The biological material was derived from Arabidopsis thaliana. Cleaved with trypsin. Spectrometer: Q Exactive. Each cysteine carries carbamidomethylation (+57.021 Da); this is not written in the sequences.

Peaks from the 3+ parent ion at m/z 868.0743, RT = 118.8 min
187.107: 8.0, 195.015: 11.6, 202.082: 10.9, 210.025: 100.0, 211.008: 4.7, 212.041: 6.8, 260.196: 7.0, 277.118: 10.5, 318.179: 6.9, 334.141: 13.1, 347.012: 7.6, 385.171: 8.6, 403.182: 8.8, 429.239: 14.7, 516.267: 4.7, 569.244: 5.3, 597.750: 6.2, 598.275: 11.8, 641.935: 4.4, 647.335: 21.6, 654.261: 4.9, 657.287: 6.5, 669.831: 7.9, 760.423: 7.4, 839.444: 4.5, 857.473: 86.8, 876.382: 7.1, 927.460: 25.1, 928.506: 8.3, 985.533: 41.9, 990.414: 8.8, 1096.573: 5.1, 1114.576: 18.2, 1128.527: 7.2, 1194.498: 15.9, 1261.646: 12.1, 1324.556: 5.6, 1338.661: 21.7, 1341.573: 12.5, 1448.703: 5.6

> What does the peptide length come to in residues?
Its length is 24 residues.

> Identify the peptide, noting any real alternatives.
#1 NSSSKENENFGFFEGAPLSNADLK - secure, 99%

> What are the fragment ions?
260.20 is y2 +LK, 647.34 is y6, 760.42 is y7 +L, 857.47 is y8 +P, 429.24 is y8^2, 928.51 is y9 +A, 985.53 is y10 +G, 1114.58 is y11 +E, 1261.65 is y12 +F, 202.08 is b2 +NS, 990.41 is b9, 569.24 is b10^2 +F, 1194.50 is b11 +G, 597.75 is b11^2, 1341.57 is b12 +F, 1096.57 is y11-H2O, 1448.70 is y14-NH3, 1324.56 is b12-NH3, 277.12 is int. FE, 334.14 is int. FEG